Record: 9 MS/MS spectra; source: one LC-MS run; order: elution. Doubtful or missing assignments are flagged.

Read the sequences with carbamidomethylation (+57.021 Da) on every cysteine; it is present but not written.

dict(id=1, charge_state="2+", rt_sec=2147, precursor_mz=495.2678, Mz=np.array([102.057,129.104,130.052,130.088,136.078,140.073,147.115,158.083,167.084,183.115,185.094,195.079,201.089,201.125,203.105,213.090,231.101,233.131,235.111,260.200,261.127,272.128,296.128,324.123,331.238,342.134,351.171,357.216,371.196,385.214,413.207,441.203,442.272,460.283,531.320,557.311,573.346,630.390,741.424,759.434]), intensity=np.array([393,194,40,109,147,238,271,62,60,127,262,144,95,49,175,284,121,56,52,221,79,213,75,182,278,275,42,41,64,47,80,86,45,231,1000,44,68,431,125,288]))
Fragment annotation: [(147.115, "y1 +K"), (260.200, "y2 +L"), (331.238, "y3 +A"), (460.283, "y4 +E"), (531.320, "y5 +A"), (630.390, "y6 +V"), (759.434, "y7 +E"), (231.101, "b2 +ET"), (129.104, "y1-H2O"), (130.088, "y1-NH3"), (442.272, "y4-H2O"), (741.424, "y7-H2O"), (213.090, "b2-H2O"), (342.134, "b3-H2O"), (441.203, "b4-H2O"), (102.057, "a1"), (203.105, "a2"), (201.089, "internal AE"), (272.128, "internal AEA"), (371.196, "internal VAEA"), (385.214, "internal AEAL")]
Proposed sequence: ETEVAEALK (confidence 0.99)
Modifications: none
Molecular formula: C42H72N10O17
Matched intensity: 73%
Observed mass: 988.521 Da

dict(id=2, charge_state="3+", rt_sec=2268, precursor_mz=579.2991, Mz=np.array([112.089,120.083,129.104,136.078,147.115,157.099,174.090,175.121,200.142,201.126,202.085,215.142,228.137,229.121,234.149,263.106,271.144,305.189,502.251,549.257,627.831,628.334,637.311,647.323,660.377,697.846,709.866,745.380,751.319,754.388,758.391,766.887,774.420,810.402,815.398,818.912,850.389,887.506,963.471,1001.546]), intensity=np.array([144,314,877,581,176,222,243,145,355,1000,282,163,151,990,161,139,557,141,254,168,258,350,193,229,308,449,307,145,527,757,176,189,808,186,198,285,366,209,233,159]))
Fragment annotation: [(147.115, "y1 +K"), (234.149, "y2 +S"), (305.189, "y3 +A"), (549.257, "y5 +ED"), (751.319, "y7 +SD"), (850.389, "y8 +V"), (963.471, "y9 +L"), (647.323, "y12 2+ +SDK"), (697.846, "y13 2+ +T"), (754.388, "y14 2+ +L"), (818.912, "y15 2+ +E"), (229.121, "b2 +VE"), (129.104, "y1-H2O"), (745.380, "y14-H2O 2+"), (810.402, "y15-NH3 2+"), (201.126, "a2"), (215.142, "internal LT")]
Proposed sequence: VELTSDKLVSDEDASK (confidence 0.99)
Modifications: none
Molecular formula: C72H122N18O31
Matched intensity: 51%
Organism: Carnobacterium maltaromaticum
Observed mass: 1734.875 Da
Apparently also in the isolation window: GVNINGLNGTAK/2 at m/z 579.32, with b2 157.099, b3 271.144, y7 660.377, y8 774.420, y9 887.506, y10 1001.546

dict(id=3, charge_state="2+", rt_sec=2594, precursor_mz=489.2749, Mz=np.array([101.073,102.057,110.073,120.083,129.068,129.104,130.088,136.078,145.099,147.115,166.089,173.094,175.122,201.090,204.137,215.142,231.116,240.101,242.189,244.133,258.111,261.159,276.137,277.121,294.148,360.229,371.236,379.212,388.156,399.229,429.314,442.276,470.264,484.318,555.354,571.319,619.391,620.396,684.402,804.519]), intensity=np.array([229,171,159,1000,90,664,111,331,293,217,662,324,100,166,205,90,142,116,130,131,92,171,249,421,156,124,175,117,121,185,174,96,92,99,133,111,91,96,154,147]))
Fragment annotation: [(166.089, "y1 +F"), (294.148, "y2 +Q"), (242.189, "b2 +IK"), (371.236, "b3 +E"), (484.318, "b4 +L"), (555.354, "b5 +A"), (684.402, "b6 +E"), (276.137, "y2-H2O"), (277.121, "y2-NH3"), (101.073, "Q immonium"), (102.057, "E immonium"), (120.083, "F immonium")]
Proposed sequence: IKELAEQF (confidence 0.99)
Modifications: none
Molecular formula: C45H72N10O14
Matched intensity: 43%
Organism: Carnobacterium maltaromaticum
Observed mass: 976.535 Da

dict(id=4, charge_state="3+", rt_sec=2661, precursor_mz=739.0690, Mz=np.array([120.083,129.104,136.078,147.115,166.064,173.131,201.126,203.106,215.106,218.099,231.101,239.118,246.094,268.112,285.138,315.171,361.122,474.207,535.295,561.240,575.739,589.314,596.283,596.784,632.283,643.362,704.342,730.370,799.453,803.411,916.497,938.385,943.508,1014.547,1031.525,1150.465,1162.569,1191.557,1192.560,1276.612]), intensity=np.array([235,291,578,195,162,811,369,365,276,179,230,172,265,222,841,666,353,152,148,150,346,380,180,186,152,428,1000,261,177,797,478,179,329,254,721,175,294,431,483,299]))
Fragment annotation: [(643.362, "y7"), (799.453, "y9 +GV"), (943.508, "y11 +GS"), (1014.547, "y12 +A"), (120.083, "F immonium")]
Proposed sequence: FGGGNILM[Oxidation]KPAVAGSGVSAGGPVR (confidence 0.60)
Observed mass: 2214.185 Da
Apparently also in the isolation window: SINMDLVDSQQAR/2 at m/z 738.87, with b2 201.126, b3 315.171, b5 561.240, y5 589.314, y6 704.342, y7 803.411, y8 916.497, y9 1031.525, y10 1162.569, y11 1276.612

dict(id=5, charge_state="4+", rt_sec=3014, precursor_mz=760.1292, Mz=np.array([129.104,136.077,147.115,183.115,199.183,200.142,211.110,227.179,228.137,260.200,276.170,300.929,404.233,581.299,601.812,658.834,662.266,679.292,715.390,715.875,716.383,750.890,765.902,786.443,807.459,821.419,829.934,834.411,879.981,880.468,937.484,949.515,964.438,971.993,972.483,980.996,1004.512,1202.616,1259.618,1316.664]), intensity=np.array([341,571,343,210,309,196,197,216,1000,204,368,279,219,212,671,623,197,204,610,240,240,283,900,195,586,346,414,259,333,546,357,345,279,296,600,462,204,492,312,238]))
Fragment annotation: [(276.170, "y2 +TR"), (834.411, "y7"), (1004.512, "y9 +GL"), (1202.616, "y11 +PT"), (601.812, "y11 2+"), (1316.664, "y12 +N"), (658.834, "y12 2+"), (765.902, "y14 2+ +TI"), (829.934, "y15 2+ +Q"), (937.484, "y17 2+ +NT"), (980.996, "y18 2+ +S"), (228.137, "b2 +LN"), (679.292, "b6"), (964.438, "b9 +LDG"), (821.419, "y15-NH3 2+"), (971.993, "y18-H2O 2+"), (972.483, "y18-NH3 2+"), (211.110, "b2-NH3"), (662.266, "b6-NH3"), (200.142, "a2"), (136.077, "Y immonium")]
Proposed sequence: LNYGCALDGISNTQTINPTGLGKDEETR (confidence 0.90)
Modifications: only the fixed ones
Molecular formula: C126H205N37O48S
Matched intensity: 60%
Observed mass: 3036.488 Da

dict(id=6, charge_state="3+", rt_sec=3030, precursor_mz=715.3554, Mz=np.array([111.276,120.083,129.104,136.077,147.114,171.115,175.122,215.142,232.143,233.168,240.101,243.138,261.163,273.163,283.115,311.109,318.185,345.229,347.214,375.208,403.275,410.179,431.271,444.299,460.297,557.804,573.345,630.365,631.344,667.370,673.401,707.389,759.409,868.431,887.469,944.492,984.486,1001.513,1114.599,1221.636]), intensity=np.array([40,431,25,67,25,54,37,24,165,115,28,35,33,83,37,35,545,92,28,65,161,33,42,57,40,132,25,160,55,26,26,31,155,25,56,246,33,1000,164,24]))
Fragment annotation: [(175.122, "y1 +R"), (667.370, "y6"), (759.409, "y13 2+"), (311.109, "b2 +M[Oxidation]Y"), (410.179, "b3 +V"), (283.115, "a2"), (136.077, "Y immonium")]
Proposed sequence: M[Oxidation]YVCGPTVYNYIHIGNAR (confidence 0.90)
Modifications: oxidation on M1
Molecular formula: C95H142N26O27S2
Matched intensity: 9%
Observed mass: 2143.044 Da

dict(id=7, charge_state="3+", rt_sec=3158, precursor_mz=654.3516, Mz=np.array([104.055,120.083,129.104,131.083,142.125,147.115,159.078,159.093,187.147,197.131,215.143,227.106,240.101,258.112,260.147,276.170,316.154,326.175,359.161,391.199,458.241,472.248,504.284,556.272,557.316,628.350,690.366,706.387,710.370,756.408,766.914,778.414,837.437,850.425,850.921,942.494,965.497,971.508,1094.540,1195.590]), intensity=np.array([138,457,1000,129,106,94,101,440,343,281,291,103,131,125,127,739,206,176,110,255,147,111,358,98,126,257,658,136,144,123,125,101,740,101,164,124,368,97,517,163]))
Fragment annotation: [(147.115, "y1 +K"), (710.370, "y14 2+"), (766.914, "y15 2+ +I"), (316.154, "b3 +SDL"), (104.055, "M immonium")]
Proposed sequence: SDLIILSGGLGPTKDDMTK (confidence 0.60)
Observed mass: 1960.033 Da

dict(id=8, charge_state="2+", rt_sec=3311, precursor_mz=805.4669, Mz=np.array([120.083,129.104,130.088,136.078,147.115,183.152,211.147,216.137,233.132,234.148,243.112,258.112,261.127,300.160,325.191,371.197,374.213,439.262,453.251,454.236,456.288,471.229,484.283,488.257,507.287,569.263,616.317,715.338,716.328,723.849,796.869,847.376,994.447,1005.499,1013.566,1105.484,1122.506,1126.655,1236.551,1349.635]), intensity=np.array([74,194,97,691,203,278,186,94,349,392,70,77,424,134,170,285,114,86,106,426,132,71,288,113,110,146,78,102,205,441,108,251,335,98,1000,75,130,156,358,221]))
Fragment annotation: [(1013.566, "y9"), (507.287, "y9 2+"), (1126.655, "y10 +L"), (371.197, "b4"), (484.283, "b5 +L"), (456.288, "a5"), (258.112, "internal AGE"), (300.160, "internal GEL"), (120.083, "F immonium")]
Proposed sequence: IAGELLPTVFHVASR (confidence 0.60)
Observed mass: 1608.919 Da
Apparently also in the isolation window: YPLNQFMFDGYSK/2 at m/z 805.38, with y1 147.115, y2 234.148, b2 261.127, b3 374.213, y4 454.236, b4 488.257, y5 569.263, b5 616.317, y7 847.376, y8 994.447, y9 1122.506, y10 1236.551, y11 1349.635

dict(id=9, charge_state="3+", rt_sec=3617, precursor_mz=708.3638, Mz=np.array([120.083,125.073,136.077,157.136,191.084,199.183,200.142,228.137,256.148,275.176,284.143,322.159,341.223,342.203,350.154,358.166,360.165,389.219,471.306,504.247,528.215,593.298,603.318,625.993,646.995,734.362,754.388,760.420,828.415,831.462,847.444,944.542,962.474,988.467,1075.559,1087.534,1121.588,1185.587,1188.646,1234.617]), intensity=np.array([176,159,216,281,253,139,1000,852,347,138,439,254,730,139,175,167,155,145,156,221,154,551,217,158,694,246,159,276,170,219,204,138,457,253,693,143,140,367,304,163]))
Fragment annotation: [(275.176, "y3 +AGK"), (1185.587, "y11"), (593.298, "y11 2+"), (828.415, "y15 2+"), (157.136, "a2"), (120.083, "F immonium")]
Proposed sequence: ALPWEDLLPM[Oxidation]DAHFPVAGK (confidence 0.60)
Observed mass: 2122.070 Da

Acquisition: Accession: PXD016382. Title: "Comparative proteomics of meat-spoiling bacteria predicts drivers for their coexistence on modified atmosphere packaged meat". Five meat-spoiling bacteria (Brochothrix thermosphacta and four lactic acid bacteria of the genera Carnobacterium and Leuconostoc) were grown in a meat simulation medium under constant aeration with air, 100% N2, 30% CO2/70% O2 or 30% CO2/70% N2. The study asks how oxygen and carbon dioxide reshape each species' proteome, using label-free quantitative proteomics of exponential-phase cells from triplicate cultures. The sample: material: bacterial cells; medium: meat simulation medium; time: exponential growth phase. Digestion of the proteins employed trypsin. Spectra from Q Exactive HF-X, fragmentation method HCD.